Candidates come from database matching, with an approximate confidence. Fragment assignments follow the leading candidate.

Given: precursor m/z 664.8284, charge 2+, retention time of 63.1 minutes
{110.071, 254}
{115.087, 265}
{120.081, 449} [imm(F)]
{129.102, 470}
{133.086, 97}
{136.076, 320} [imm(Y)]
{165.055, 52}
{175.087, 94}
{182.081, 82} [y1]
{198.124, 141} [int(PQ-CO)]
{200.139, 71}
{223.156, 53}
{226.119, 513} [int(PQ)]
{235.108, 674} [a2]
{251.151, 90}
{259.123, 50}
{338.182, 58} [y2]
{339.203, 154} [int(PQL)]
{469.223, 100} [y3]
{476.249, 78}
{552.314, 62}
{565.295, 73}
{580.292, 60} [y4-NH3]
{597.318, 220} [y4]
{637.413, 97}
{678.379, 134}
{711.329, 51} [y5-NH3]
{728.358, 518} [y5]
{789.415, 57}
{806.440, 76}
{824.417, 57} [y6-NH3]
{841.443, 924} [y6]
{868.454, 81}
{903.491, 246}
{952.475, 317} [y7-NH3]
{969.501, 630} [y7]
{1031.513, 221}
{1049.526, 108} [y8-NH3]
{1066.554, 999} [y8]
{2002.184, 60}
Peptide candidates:
1. DFPQLMKMRY (0.99)
Theoretical neutral mass: 1327.6417 Da
Explained intensity: 70%
Backbone bonds with an ion: 8 of 9
From protein: Eukaryotic translation initiation factor 3 subunit D (EIF3D, O15371)
Organism: Homo sapiens
Observed mass: 1327.642 Da

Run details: Species sampled: Homo sapiens. Sample details: material: lung tumor tissue; clinical group: non-small cell lung carcinoma; extract: MHC class I immunoprecipitation (W6/32), eluted peptides. Take into account that no protease digestion was applied to these peptides. Instrument used: orbitrap.